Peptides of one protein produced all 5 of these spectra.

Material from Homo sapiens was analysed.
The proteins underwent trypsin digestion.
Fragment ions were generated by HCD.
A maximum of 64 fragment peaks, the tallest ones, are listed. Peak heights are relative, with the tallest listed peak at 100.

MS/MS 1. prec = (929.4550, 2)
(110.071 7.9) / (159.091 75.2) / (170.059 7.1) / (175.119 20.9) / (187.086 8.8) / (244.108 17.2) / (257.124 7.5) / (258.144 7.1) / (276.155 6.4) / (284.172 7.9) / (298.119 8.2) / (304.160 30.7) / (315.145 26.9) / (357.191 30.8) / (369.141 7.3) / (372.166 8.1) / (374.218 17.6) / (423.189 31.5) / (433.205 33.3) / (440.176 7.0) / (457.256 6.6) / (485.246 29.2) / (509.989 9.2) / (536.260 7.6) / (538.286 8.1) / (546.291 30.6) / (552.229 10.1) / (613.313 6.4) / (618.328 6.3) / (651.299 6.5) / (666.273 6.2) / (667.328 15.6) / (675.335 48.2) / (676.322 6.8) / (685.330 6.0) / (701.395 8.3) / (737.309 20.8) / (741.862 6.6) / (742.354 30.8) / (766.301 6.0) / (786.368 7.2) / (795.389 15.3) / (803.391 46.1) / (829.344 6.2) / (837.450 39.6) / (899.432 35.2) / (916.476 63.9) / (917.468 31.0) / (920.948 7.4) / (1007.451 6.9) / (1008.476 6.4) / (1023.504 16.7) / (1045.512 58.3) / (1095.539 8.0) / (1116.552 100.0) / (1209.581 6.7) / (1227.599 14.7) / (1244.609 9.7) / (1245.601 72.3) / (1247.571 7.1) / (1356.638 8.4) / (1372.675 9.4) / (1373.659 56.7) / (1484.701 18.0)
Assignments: 175.119 is y1 | 304.160 is y2 | 433.205 is y3 | 546.291 is y4 | 675.335 is y5 | 803.391 is y6 | 916.476 is y7 | 1045.512 is y8 | 1116.552 is y9 | 1245.601 is y10 | 1373.659 is y11 | 357.191 is b3 | 485.246 is b4 | 613.313 is b5 | 742.354 is b6 | 786.368 is y6-NH3 | 899.432 is y7-NH3 | 1227.599 is y10-H2O | 1356.638 is y11-NH3 | 1484.701 is y12-NH3 | 795.389 is b7-H2O | 457.256 is a4 | 920.948 is precursor-NH3++ | 244.108 is internal-GW | 257.124 is internal-QQ | 315.145 is internal-WQ | 372.166 is internal-GWQ | 159.091 is imm W
Putative IDs:
  LGWQQQ[Deamidated]AELQELEER (prob. 0.98)

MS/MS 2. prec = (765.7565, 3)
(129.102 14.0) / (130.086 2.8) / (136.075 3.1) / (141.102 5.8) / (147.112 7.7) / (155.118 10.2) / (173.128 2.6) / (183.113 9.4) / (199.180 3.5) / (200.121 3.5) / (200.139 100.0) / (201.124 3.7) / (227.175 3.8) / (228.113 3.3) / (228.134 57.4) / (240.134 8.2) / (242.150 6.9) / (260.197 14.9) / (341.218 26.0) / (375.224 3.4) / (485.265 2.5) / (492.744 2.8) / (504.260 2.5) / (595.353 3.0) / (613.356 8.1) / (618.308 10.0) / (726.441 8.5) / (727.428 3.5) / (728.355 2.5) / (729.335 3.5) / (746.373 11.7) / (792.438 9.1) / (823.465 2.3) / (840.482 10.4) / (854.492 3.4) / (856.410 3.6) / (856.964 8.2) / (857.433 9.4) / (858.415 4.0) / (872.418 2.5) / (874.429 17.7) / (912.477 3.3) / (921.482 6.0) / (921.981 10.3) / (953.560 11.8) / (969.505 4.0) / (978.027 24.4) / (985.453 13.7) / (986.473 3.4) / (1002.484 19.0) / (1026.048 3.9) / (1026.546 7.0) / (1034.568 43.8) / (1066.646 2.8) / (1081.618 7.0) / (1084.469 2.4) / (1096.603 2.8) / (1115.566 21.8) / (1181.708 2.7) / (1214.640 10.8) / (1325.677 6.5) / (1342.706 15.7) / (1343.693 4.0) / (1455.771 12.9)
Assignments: 147.112 is y1 | 260.197 is y2 | 375.224 is y3 | 504.260 is y4 | 618.308 is y5 | 746.373 is y6 | 874.429 is y7 | 1002.484 is y8 | 1115.566 is y9 | 1214.640 is y10 | 1342.706 is y11 | 1455.771 is y12 | 792.438 is y13++ | 856.964 is y14++ | 921.482 is y15++ | 978.027 is y16++ | 1034.568 is y17++ | 228.134 is b2 | 341.218 is b3 | 840.482 is b7 | 953.560 is b8 | 1081.618 is b9 | 129.102 is y1-H2O | 130.086 is y1-NH3 | 728.355 is y6-H2O | 729.335 is y6-NH3 | 856.410 is y7-H2O | 985.453 is y8-NH3 | 492.744 is y8-H2O++ | 1325.677 is y11-NH3 | 912.477 is y15-H2O++ | 969.505 is y16-NH3++ | 1026.048 is y17-NH3++ | 823.465 is b7-NH3 | 200.139 is a2 | 199.180 is internal-II-CO | 227.175 is internal-II | 242.150 is internal-IQ | 921.981 is y15++ M+1 | 1026.546 is y17-NH3++ M+1
Putative IDs:
  NIILEEKIQVLQQQNEDLK (prob. 0.99)

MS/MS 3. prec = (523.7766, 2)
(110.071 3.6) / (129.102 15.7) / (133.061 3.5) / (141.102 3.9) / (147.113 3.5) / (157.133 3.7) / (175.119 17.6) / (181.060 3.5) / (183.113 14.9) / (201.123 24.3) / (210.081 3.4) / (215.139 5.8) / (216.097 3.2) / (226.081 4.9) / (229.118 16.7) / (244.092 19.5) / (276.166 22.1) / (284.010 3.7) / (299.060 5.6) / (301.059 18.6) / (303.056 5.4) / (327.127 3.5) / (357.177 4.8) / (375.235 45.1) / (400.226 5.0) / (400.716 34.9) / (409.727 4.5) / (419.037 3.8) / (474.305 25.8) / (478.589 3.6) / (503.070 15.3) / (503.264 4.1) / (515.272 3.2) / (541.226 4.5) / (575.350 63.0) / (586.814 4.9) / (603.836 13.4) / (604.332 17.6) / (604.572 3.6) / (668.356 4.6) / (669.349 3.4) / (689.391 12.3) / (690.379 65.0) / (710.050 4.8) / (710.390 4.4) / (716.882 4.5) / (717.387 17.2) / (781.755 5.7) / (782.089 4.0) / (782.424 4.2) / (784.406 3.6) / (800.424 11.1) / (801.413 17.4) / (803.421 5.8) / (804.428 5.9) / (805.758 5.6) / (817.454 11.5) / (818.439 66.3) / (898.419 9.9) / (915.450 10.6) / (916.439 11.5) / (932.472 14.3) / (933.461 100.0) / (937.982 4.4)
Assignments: 175.119 is y1 | 276.166 is y2 | 375.235 is y3 | 474.305 is y4 | 575.350 is y5 | 690.379 is y6 | 818.439 is y7 | 409.727 is y7++ | 933.461 is y8 | 229.118 is b2 | 357.177 is b3 | 800.424 is y7-H2O | 801.413 is y7-NH3 | 400.716 is y7-H2O++ | 915.450 is y8-H2O | 916.439 is y8-NH3 | 201.123 is a2 | 216.097 is internal-DQ-CO | 244.092 is internal-DQ
Putative IDs:
  IDQN[Deamidated]TVVTR (prob. 0.99)

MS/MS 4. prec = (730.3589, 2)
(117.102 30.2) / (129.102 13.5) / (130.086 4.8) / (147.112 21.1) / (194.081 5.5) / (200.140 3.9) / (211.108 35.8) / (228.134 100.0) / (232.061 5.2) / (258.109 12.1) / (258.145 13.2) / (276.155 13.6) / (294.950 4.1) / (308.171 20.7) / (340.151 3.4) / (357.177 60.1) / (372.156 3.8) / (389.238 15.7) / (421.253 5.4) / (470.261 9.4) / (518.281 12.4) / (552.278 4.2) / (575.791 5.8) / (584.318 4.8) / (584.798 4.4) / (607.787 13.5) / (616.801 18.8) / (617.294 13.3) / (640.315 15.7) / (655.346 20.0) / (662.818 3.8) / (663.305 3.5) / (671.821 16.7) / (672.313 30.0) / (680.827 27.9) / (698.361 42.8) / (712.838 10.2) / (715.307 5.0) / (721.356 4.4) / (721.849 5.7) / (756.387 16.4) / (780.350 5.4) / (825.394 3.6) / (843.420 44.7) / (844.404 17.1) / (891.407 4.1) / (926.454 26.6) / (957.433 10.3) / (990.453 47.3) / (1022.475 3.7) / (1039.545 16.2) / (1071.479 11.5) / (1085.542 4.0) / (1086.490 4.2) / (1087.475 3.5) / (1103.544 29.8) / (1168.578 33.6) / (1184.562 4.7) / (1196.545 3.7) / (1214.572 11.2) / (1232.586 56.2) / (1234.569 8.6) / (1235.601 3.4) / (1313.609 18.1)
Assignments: 147.112 is y1 | 276.155 is y2 | 389.238 is y3 | 518.281 is y4 | 655.346 is y5 | 756.387 is y6 | 843.420 is y7 | 990.453 is y8 | 1103.544 is y9 | 552.278 is y9++ | 1232.586 is y10 | 616.801 is y10++ | 680.827 is y11++ | 228.134 is b2 | 357.177 is b3 | 470.261 is b4 | 617.294 is b5 | 1071.479 is b9 | 1184.562 is b10 | 1313.609 is b11 | 129.102 is y1-H2O | 130.086 is y1-NH3 | 258.145 is y2-H2O | 926.454 is y8-CH4SO | 1039.545 is y9-CH4SO | 1085.542 is y9-H2O | 1168.578 is y10-CH4SO | 1214.572 is y10-H2O | 584.798 is y10-CH4SO++ | 607.787 is y10-H2O++ | 671.821 is y11-H2O++ | 672.313 is y11-NH3++ | 211.108 is b2-NH3 | 340.151 is b3-NH3 | 200.140 is a2 | 698.361 is precursor-CH4SO++ | 721.356 is precursor-H2O++ | 721.849 is precursor-NH3++ | 258.109 is internal-QE
Putative IDs:
  VQELM[Oxidation]STHELEK (prob. 0.99)

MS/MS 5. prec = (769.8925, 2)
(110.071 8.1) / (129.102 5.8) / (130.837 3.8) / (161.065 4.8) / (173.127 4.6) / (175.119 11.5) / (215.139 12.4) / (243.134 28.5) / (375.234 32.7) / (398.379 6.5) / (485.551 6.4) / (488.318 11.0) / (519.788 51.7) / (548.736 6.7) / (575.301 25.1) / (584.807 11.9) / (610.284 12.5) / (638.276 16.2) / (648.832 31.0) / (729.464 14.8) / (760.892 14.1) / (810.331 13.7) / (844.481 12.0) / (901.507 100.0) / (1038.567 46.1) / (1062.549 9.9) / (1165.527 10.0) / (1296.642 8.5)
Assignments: 175.119 is y1 | 375.234 is y3 | 488.318 is y4 | 729.464 is y6 | 844.481 is y7 | 901.507 is y8 | 1038.567 is y9 | 519.788 is y9++ | 1296.642 is y11 | 648.832 is y11++ | 243.134 is b2 | 638.276 is b5 | 810.331 is b7 | 575.301 is y10-H2O++ | 215.139 is a2 | 610.284 is a5 | 760.892 is precursor-H2O++ | 110.071 is imm H
Putative IDs:
  LQ[Deamidated]EEHGDQLLSIR (prob. 0.99)

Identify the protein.
Microtubule-associated tumor suppressor candidate 2 (MTUS2, Q5JR59).

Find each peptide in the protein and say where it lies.
LGWQQQAELQELEER (1089-1103), LQEEHGDQLLSIR (1115-1127), VQELMSTHELEK (1167-1178), NIILEEKIQVLQQQNEDLK (1270-1288), IDQNTVVTR (1291-1299).

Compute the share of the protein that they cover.
5% of the sequence (68 out of 1369 residues).